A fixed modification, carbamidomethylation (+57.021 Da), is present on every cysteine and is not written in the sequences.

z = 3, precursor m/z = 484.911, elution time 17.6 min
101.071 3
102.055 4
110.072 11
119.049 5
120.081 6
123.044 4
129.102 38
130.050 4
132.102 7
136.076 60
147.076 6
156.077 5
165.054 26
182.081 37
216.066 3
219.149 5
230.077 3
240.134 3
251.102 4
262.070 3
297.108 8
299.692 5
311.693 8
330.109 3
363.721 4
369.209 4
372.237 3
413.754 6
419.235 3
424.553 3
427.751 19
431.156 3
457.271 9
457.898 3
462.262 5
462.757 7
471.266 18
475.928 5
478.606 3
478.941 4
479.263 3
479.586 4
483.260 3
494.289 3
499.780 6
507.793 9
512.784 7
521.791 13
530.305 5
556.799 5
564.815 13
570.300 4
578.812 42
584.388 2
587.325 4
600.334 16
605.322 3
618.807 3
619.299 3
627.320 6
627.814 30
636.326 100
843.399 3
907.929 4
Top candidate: RVSVRQQSTNDY 99%
Mods: none; Chemical formula: C59H97N21O22; Theoretical neutral mass: 1451.7117 Da; Matched intensity: 58%; Bonds covered: 7 of 11; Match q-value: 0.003; Source protein: CKLF-like MARVEL transmembrane domain-containing protein 4 (CMTM4, Q8IZR5)
Annotated peaks:
m/z 101.071: immonium Q
m/z 120.081: b2-NH3++
m/z 136.076: immonium Y
m/z 182.081: y1+
m/z 230.077: int ND
m/z 297.108: y2+
m/z 299.692: b5++
m/z 363.721: b6++
m/z 419.235: b7-NH3++
m/z 427.751: b7++
m/z 462.262: b8-H2O++
m/z 462.757: b8-NH3++
m/z 471.266: b8++
m/z 512.784: b9-H2O++
m/z 521.791: b9++
m/z 570.300: b10-NH3++
m/z 578.812: b10++
m/z 627.320: b11-H2O++
m/z 627.814: b11-NH3++
m/z 636.326: b11++

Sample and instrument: The analysed material came from Homo sapiens. The sample: material: prefrontal cortex, sarkosyl-insoluble filament extract; clinical group: FTLD-TDP type C; extract: sarkosyl-insoluble, chymotrypsin digest; fraction: 2. Proteolysis: chymotrypsin. Note that the data were acquired on Q Exactive Plus with HCD fragmentation.